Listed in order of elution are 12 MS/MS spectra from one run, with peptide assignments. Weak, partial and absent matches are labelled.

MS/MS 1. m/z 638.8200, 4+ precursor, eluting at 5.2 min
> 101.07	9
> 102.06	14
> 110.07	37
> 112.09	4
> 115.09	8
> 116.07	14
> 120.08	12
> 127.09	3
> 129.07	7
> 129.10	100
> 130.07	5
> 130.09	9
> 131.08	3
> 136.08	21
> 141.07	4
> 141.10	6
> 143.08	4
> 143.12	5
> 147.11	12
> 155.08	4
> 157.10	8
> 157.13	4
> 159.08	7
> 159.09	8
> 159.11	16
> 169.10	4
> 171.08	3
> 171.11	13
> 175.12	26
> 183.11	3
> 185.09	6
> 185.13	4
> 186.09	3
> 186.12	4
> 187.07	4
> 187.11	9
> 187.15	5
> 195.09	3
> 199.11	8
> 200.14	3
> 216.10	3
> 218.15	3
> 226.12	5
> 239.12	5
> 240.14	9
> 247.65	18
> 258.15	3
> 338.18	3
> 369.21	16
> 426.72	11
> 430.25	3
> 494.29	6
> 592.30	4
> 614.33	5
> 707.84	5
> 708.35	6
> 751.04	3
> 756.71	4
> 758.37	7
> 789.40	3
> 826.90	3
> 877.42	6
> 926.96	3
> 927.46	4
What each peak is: {"101.07": "Q immonium", "102.06": "E immonium", "110.07": "H immonium", "112.09": "R-NH3 immonium", "136.08": "Y immonium", "159.11": "a2", "169.10": "b2-H2O", "175.12": "y1", "187.11": "b2", "247.65": "y3++", "338.18": "int. VTH", "369.21": "y5++", "426.72": "y6++", "494.29": "y3", "707.84": "y11++", "708.35": "y11++ isotope", "756.71": "y19+++", "758.37": "y12++", "826.90": "y13++", "877.42": "y14++", "926.96": "y15++", "927.46": "y15++ isotope"}
Match: VSPTGEKVTHTGQVYDDKDYRR with an M+1 precursor (0.90)
Molecular formula: C109H171N33O38 | Bond coverage: 11 of 21 | Protein's organism: Homo sapiens | Measured neutral mass: 2551.251 Da (M+1 peak) | Order not shown by the fragments: V1-S2, T4-K7, G12-D16, K18-D19, Y20-R21

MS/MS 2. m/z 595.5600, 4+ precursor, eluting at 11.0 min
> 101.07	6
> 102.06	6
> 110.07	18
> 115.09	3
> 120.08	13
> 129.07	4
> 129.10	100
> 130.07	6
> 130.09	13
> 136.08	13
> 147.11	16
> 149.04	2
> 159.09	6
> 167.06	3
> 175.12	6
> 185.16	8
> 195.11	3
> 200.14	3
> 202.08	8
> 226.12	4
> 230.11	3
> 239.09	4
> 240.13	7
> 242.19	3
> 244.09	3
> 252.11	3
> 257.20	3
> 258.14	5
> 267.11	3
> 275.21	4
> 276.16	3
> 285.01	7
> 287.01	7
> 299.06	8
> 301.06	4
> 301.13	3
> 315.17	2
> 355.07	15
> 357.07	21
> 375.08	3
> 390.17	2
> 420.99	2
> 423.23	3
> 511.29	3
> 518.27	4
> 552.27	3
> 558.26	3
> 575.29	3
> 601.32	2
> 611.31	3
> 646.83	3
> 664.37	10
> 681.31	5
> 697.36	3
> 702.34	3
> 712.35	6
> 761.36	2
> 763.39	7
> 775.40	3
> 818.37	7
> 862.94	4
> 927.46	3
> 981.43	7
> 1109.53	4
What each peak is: {"101.07": "Q immonium", "102.06": "E immonium", "110.07": "H immonium", "120.08": "F immonium", "129.10": "y1-H2O", "130.09": "y1-NH3", "136.08": "Y immonium", "147.11": "y1", "242.19": "b2", "258.14": "y2-H2O", "276.16": "y2", "315.17": "int. ISN", "423.23": "y3", "552.27": "y4", "681.31": "y5", "712.35": "y11++", "818.37": "y6", "981.43": "y7", "1109.53": "y8"}
Match: IKKTQDQ[Deamidated]ISNIKYHEEFEK (0.50); or IKKTQ[Deamidated]DQISNIKYHEEFEK (0.45)
Protein's organism: Homo sapiens | Measured neutral mass: 2378.211 Da

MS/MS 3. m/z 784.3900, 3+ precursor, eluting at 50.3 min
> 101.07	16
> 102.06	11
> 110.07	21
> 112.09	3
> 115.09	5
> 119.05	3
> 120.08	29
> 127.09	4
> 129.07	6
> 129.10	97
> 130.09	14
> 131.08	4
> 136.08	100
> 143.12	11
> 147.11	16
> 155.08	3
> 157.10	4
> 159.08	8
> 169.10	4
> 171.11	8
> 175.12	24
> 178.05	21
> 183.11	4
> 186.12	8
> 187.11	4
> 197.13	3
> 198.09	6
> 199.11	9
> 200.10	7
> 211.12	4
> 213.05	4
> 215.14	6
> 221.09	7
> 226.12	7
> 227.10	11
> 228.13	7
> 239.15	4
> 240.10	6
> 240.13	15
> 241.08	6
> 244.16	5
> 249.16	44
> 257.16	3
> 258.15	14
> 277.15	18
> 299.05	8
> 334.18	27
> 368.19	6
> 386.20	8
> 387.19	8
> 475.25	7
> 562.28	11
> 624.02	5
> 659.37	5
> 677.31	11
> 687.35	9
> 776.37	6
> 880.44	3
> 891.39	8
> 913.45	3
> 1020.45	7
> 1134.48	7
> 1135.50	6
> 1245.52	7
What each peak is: {"101.07": "Q immonium", "102.06": "E immonium", "129.10": "y1-H2O", "130.09": "y1-NH3", "131.08": "int. GT-CO", "136.08": "Y immonium", "143.12": "int. GL-CO", "147.11": "y1", "157.10": "int. GV", "159.08": "int. GT", "171.11": "int. GL", "200.10": "int. AQ", "221.09": "int. YG", "228.13": "int. GLG", "249.16": "a2", "257.16": "int. QK", "258.15": "y2-H2O", "277.15": "b2", "334.18": "b3", "386.20": "y3-H2O", "387.19": "y3-NH3", "475.25": "y4", "562.28": "y5", "677.31": "y6", "776.37": "y7", "891.39": "y8", "1020.45": "y9", "1134.48": "y10", "1245.52": "y11-NH3"}
Match: LYGLGTGVAQKQNEDVDSAQEK with an M+1 precursor (0.90)
Molecular formula: C99H160N28O38 | Bond coverage: 10 of 21 | Protein's organism: Homo sapiens | Measured neutral mass: 2350.148 Da (M+1 peak) | Order not shown by the fragments: L1-Y2, L4-Q12, A19-E21

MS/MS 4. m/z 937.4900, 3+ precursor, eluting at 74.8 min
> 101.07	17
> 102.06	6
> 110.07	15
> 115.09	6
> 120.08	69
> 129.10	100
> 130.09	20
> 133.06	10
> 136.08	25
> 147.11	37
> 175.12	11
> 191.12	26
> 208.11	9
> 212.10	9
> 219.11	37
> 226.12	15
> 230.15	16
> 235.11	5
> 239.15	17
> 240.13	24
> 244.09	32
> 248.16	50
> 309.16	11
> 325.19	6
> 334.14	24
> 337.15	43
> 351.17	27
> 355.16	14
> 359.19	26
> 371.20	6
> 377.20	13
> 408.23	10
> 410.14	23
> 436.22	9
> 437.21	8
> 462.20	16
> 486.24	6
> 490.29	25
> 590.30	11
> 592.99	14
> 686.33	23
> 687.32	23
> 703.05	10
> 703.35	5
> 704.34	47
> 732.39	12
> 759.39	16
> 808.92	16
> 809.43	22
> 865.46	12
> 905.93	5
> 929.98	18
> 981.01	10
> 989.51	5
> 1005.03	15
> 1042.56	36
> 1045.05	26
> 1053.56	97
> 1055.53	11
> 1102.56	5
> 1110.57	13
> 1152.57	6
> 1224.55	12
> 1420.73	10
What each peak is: {"101.07": "Q immonium", "102.06": "E immonium", "120.08": "F immonium", "129.10": "y1-H2O", "130.09": "y1-NH3", "147.11": "y1", "191.12": "a2", "212.10": "int. NP", "219.11": "b2", "230.15": "y2-H2O", "244.09": "int. DQ", "248.16": "y2", "309.16": "int. NPP", "334.14": "b3", "359.19": "y3-H2O", "371.20": "int. QKN", "377.20": "y3", "437.21": "int. PPNQ", "462.20": "b4", "490.29": "y4", "590.30": "b5", "686.33": "b6-H2O", "704.34": "b6", "905.93": "b16++", "1005.03": "y18++", "1045.05": "y19-NH3++", "1053.56": "y19++"}
Match: FADQKNPPNQSSNERPPSLLVIETK with an M+1 precursor (0.90)
Molecular formula: C122H197N35O41 | Bond coverage: 11 of 24 | Protein's organism: Homo sapiens | Measured neutral mass: 2809.448 Da (M+1 peak) | Order not shown by the fragments: F1-A2, P8-P16, P17-V21

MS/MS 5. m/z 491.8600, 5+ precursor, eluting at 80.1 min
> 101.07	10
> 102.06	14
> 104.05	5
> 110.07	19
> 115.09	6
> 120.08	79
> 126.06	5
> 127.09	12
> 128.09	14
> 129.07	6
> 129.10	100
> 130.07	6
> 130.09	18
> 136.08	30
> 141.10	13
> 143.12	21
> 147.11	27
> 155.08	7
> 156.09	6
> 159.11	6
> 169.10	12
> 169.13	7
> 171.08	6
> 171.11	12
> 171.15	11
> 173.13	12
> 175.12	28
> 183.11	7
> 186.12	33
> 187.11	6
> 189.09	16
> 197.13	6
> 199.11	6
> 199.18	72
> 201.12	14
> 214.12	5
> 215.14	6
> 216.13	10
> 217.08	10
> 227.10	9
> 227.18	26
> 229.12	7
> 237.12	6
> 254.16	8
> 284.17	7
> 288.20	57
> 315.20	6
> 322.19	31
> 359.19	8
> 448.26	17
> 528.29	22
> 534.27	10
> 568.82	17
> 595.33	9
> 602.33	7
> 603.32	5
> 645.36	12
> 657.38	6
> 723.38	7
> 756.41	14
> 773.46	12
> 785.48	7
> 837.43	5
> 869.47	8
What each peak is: {"102.06": "E immonium", "175.12": "y1", "187.11": "a2", "288.20": "y2", "645.36": "y5", "657.38": "y11++", "773.46": "y6"}
Match: N[Deamidated]VSEELDRTPPEVSKKLEDIR (0.65); or NVSEELDRTPPEVSKKLEDIR with an M+1 precursor (0.25)
Protein's organism: Homo sapiens | Measured neutral mass: 2454.264 Da

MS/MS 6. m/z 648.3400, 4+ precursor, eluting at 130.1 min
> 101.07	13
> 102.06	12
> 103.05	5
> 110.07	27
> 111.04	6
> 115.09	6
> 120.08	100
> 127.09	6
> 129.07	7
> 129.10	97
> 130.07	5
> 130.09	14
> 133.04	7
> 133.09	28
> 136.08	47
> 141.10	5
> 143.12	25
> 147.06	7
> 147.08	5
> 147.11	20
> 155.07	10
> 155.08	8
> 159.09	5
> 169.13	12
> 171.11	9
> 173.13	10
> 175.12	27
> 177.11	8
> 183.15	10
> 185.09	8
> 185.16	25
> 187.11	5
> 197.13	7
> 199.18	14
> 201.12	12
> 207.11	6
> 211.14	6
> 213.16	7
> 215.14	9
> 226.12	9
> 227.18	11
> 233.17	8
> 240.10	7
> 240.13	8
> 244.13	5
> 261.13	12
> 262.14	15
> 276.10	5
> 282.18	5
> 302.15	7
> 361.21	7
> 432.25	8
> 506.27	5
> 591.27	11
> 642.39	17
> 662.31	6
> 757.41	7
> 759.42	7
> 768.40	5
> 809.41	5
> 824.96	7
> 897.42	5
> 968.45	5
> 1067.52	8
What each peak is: {"101.07": "Q immonium", "102.06": "E immonium", "115.09": "a1", "120.08": "F immonium", "129.10": "y1-H2O", "130.09": "y1-NH3", "147.11": "y1", "244.13": "y2-H2O", "262.14": "y2", "282.18": "int. PLA", "302.15": "int. FPG", "361.21": "y3", "432.25": "y4", "506.27": "y13+++", "642.39": "y6", "757.41": "y7"}
Match: [Carbamyl]-VLMEKEFPGFLENQKDPLAVDK (0.90)
Molecular formula: C117H184N28O36S | Bond coverage: 7 of 21 | Protein's organism: Homo sapiens | Measured neutral mass: 2589.331 Da | Order not shown by the fragments: V1-G9, F10-K15, P17-L18

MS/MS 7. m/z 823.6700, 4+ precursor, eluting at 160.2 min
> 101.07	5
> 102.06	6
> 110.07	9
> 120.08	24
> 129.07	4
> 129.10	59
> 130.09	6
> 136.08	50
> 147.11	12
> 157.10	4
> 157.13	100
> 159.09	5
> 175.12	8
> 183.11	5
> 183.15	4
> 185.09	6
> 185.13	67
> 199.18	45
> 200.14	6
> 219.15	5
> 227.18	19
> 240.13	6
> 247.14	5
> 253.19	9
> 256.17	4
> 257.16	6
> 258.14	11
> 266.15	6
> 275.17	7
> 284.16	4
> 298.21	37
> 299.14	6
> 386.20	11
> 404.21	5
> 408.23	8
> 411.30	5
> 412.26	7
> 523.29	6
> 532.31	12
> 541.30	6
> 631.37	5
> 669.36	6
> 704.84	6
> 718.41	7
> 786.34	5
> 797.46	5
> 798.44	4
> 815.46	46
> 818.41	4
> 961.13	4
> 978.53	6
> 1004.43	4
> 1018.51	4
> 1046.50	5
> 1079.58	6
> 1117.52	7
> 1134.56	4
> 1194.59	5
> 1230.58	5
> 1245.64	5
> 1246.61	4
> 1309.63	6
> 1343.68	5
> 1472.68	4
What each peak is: {"101.07": "Q immonium", "102.06": "E immonium", "120.08": "F immonium", "129.10": "y1-H2O", "130.09": "y1-NH3", "136.08": "Y immonium", "147.11": "y1", "157.10": "int. PS-CO", "157.13": "a2", "185.09": "int. PS", "185.13": "b2", "199.18": "int. IL-CO", "200.14": "int. AK", "227.18": "int. IL", "257.16": "y2-H2O", "258.14": "y2-NH3", "266.15": "int. PSV-H2O", "275.17": "y2", "284.16": "int. PSV", "298.21": "b3", "386.20": "y3-H2O", "404.21": "y3", "408.23": "y7++", "411.30": "b4", "412.26": "int. PSVK", "532.31": "y4", "541.30": "int. PSVKE", "631.37": "y5", "669.36": "int. PSVKEQ", "718.41": "y6", "798.44": "y7-NH3", "815.46": "y7", "978.53": "y8", "1079.58": "y9", "1194.59": "y10", "1309.63": "y11", "1472.68": "y12"}
Match: AILILDNDGDRLFAKYYDDTYPSVKEQK with an M+1 precursor (0.85); or AILILDN[Deamidated]DGDRLFAKYYDDTYPSVKEQK (0.05)
Molecular formula: C149H228N36O48 | Bond coverage: 15 of 27 | Protein's organism: Homo sapiens | Measured neutral mass: 3290.651 Da (M+1 peak) | Order not shown by the fragments: A1-I2, L5-Y16

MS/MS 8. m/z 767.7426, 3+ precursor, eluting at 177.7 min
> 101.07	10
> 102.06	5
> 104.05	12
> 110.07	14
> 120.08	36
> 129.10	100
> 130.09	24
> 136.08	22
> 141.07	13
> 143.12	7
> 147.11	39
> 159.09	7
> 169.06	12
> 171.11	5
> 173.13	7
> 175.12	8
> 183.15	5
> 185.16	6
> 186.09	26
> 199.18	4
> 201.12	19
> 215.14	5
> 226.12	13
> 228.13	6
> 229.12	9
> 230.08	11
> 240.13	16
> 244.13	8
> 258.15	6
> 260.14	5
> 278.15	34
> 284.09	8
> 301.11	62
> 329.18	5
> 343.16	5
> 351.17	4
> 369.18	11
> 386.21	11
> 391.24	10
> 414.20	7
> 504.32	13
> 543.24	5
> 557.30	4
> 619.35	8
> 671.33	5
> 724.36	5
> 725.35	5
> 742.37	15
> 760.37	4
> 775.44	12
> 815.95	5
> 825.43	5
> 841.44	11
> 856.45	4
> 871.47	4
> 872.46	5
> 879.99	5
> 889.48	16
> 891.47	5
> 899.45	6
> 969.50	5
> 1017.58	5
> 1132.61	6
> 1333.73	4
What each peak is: {"101.07": "Q immonium", "102.06": "E immonium", "104.05": "M immonium", "129.10": "y1-H2O", "130.09": "y1-NH3", "143.12": "int. AV-CO", "147.11": "y1", "169.06": "b2-NH3", "171.11": "int. AV", "173.13": "int. SL-CO", "186.09": "b2", "201.12": "int. SL", "228.13": "int. VQ", "229.12": "int. DI", "230.08": "int. ND", "240.13": "int. EK-H2O", "244.13": "int. DK", "258.15": "int. EK", "260.14": "y2-H2O", "278.15": "y2", "284.09": "b3-NH3", "301.11": "b3", "329.18": "int. EKA", "343.16": "int. NDI", "386.21": "a4", "391.24": "y3", "414.20": "b4", "504.32": "y4", "543.24": "b5", "619.35": "y5", "671.33": "b6", "724.36": "b7-H2O", "742.37": "b7", "775.44": "y7", "815.95": "y15++", "841.44": "b8", "871.47": "y8-H2O", "872.46": "y8-NH3", "879.99": "y16++", "889.48": "y8", "899.45": "b17++", "969.50": "b9", "1017.58": "y9", "1132.61": "y10"}
Match: ANDIEKAVQSLDKNGVDLLMK (0.99)
Molecular formula: C98H169N27O34S | Bond coverage: 17 of 20 | Protein's organism: Homo sapiens | Measured neutral mass: 2300.206 Da | Order not shown by the fragments: A1-N2, S10-L11, G15-V16

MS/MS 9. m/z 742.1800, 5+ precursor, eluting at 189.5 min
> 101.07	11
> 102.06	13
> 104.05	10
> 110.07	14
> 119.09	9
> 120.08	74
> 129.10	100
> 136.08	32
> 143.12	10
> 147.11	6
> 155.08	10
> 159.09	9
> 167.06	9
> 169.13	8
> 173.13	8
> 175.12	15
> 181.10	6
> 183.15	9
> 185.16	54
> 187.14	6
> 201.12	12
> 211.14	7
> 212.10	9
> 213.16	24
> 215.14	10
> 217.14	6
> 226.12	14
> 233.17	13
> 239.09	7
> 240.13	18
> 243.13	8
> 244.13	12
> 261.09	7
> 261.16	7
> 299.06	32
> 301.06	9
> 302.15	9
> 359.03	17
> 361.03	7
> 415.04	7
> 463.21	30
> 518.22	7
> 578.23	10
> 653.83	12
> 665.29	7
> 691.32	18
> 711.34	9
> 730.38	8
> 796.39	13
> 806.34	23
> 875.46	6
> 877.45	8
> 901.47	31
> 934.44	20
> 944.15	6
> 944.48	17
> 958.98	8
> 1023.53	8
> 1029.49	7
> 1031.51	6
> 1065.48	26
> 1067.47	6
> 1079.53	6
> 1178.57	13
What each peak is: {"101.07": "Q immonium", "102.06": "E immonium", "104.05": "M immonium", "120.08": "F immonium", "155.08": "int. PG", "175.12": "y1", "183.15": "int. PL-CO", "185.16": "a2", "211.14": "int. PL", "213.16": "b2", "215.14": "int. LE-CO", "233.17": "int. FL-CO", "243.13": "int. LE", "244.13": "int. KD", "261.09": "int. ME", "261.16": "int. FL", "302.15": "int. FPG", "463.21": "y3", "518.22": "int. MEKE", "578.23": "y4", "653.83": "y10++", "691.32": "y5", "711.34": "y11++", "730.38": "b6", "796.39": "y13++", "806.34": "y6", "877.45": "b7", "901.47": "y15++", "934.44": "y7", "944.15": "y24+++", "944.48": "b16-H2O++", "958.98": "y16++", "1031.51": "b9", "1065.48": "y8", "1178.57": "b10"}
Match: VLMEKEFPGFLENQKDPLAVDKIMKDLDQC[Carbamidomethyl]R (0.99)
Molecular formula: C163H264N42O50S3 | Bond coverage: 17 of 30 | Protein's organism: Homo sapiens | Measured neutral mass: 3705.864 Da | Order not shown by the fragments: V1-L2, M3-E6, P8-G9, L11-K15, P17-L18, A19-V20, K22-I23, Q29-C30

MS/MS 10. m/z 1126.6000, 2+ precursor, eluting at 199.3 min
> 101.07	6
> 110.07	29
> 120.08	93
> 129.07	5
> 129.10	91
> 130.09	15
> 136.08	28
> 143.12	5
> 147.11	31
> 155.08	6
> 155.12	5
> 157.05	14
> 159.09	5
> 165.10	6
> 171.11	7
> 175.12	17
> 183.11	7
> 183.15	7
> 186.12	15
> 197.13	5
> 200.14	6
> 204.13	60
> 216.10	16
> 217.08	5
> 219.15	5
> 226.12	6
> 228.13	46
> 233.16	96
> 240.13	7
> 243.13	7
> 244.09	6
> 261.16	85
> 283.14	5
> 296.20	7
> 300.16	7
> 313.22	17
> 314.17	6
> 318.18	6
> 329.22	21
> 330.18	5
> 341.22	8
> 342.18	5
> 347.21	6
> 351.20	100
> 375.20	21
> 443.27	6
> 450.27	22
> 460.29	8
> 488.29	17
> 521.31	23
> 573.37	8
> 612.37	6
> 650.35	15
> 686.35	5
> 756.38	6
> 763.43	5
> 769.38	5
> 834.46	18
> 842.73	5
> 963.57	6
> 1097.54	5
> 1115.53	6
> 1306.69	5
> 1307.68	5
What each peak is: {"120.08": "F immonium", "129.10": "y1-H2O", "130.09": "y1-NH3", "143.12": "int. IG-CO", "147.11": "y1", "171.11": "int. IG", "186.12": "y2-H2O", "200.14": "int. KA", "204.13": "y2", "216.10": "int. NT", "228.13": "int. LN", "233.16": "a2", "243.13": "int. LE", "244.09": "int. NE", "261.16": "b2", "300.16": "int. EAV", "313.22": "int. KAL", "314.17": "int. ALE", "318.18": "int. FIG", "341.22": "int. IGGL", "342.18": "int. GGLN", "351.20": "y3", "375.20": "int. FIGG", "450.27": "y4", "460.29": "a5", "488.29": "b5", "521.31": "y5", "650.35": "y6", "763.43": "y7", "834.46": "y8", "1306.69": "y12"}
Match: LFIGGLNTETNEKALEAVFGK with an M+1 precursor (0.55); or LFIGGLNTETN[Deamidated]EKALEAVFGK (0.20); or LFIGGLN[Deamidated]TETNEKALEAVFGK (0.10)
Protein's organism: Homo sapiens | Measured neutral mass: 2251.185 Da (M+1 peak)

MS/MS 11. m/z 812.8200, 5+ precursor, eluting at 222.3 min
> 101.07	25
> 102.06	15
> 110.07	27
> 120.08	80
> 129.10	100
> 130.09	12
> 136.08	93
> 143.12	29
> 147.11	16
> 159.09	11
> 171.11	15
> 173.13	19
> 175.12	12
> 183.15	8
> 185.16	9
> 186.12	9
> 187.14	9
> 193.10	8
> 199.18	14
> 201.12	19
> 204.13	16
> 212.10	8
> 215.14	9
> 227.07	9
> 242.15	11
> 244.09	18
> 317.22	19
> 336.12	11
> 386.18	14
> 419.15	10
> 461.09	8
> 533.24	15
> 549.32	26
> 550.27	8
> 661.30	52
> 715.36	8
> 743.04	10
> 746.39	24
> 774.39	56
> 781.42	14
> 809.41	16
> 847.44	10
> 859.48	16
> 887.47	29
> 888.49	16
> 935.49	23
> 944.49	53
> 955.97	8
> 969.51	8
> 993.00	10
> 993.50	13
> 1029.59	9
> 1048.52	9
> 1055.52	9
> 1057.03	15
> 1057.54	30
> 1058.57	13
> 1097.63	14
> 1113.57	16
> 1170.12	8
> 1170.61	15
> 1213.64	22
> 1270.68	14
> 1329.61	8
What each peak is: {"101.07": "Q immonium", "102.06": "E immonium", "120.08": "F immonium", "129.10": "y1-H2O", "130.09": "y1-NH3", "136.08": "Y immonium", "143.12": "int. IG-CO", "147.11": "y1", "171.11": "int. IG", "173.13": "int. LS-CO", "186.12": "y2-H2O", "201.12": "int. LS", "204.13": "y2", "242.15": "int. QL", "244.09": "int. QD", "317.22": "y3", "336.12": "int. DGY", "386.18": "b3", "533.24": "b4", "549.32": "y10++", "661.30": "b5", "715.36": "y7", "746.39": "a6", "774.39": "b6", "809.41": "y22+++", "859.48": "a7", "887.47": "b7", "935.49": "y17++", "944.49": "b8", "993.00": "y18++", "993.50": "y18++ isotope", "1048.52": "y19-NH3++", "1057.03": "y19++", "1057.54": "y19++ isotope", "1097.63": "y10", "1113.57": "y20++", "1170.12": "y21++", "1170.61": "y21++ isotope", "1213.64": "y22++"}
Match: RNDFQLIGIQDGYLSLLQDSGEVREDLRLPEGDLGK with an M+1 precursor (0.70); or RNDFQLIGIQ[Deamidated]DGYLSLLQDSGEVREDLRLPEGDLGK (0.20)
Protein's organism: Homo sapiens | Measured neutral mass: 4059.064 Da (M+1 peak)

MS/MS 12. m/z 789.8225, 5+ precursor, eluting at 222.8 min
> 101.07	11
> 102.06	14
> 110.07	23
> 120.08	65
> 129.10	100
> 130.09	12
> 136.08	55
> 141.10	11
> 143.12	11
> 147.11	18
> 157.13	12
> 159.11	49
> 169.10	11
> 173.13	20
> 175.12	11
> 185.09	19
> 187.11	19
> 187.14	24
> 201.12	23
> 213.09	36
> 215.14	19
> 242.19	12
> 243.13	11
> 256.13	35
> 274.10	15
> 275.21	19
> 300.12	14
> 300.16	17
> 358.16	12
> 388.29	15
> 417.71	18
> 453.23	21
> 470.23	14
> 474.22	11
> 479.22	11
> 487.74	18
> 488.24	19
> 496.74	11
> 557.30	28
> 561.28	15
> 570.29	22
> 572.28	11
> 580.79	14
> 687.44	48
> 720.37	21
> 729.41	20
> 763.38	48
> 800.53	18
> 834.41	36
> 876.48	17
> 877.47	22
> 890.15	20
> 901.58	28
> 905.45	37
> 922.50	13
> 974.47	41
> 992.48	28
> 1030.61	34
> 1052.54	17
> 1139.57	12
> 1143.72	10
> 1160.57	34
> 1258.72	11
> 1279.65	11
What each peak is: {"102.06": "E immonium", "129.10": "y1-H2O", "130.09": "y1-NH3", "136.08": "Y immonium", "147.11": "y1", "157.13": "a2", "159.11": "int. SV-CO", "169.10": "int. SV-H2O", "173.13": "int. LS-CO", "185.09": "int. PD-CO", "187.11": "int. SV", "187.14": "int. TI-CO", "201.12": "int. LS", "213.09": "int. PD", "215.14": "int. TI", "242.19": "int. LK", "243.13": "int. IE", "274.10": "int. SAD", "275.21": "y2", "300.12": "int. PDS", "300.16": "int. ADI", "358.16": "int. DIE", "388.29": "y3", "417.71": "b7++", "453.23": "b8++", "487.74": "b9-H2O++", "488.24": "b9-H2O++ isotope", "496.74": "b9++", "557.30": "b5", "580.79": "b11-H2O++", "687.44": "y6", "720.37": "b6", "800.53": "y7", "834.41": "b7", "890.15": "y25+++", "901.58": "y8", "905.45": "b8", "974.47": "b9-H2O", "992.48": "b9", "1030.61": "y9", "1160.57": "b11-H2O", "1258.72": "y11"}
Match: ALRTDYNASVSVPDSSGPERILSISADIETIGEILKK (0.90)
Molecular formula: C171H286N46O60 | Bond coverage: 14 of 36 | Protein's organism: Homo sapiens | Measured neutral mass: 3944.076 Da | Order not shown by the fragments: A1-D5, V10-V12, P13-A26, D27-I28, G32-I34

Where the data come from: Sample: Homo sapiens. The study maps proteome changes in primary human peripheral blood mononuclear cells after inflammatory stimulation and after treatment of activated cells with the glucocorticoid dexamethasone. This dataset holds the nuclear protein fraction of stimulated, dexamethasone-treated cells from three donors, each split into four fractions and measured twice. Sample details: material: peripheral blood mononuclear cells; treatment: inflammatory stimulation plus dexamethasone; extract: nuclear proteins; method: Q Exactive LC-MS/MS. Proteolysis: trypsin. Fragmented using HCD.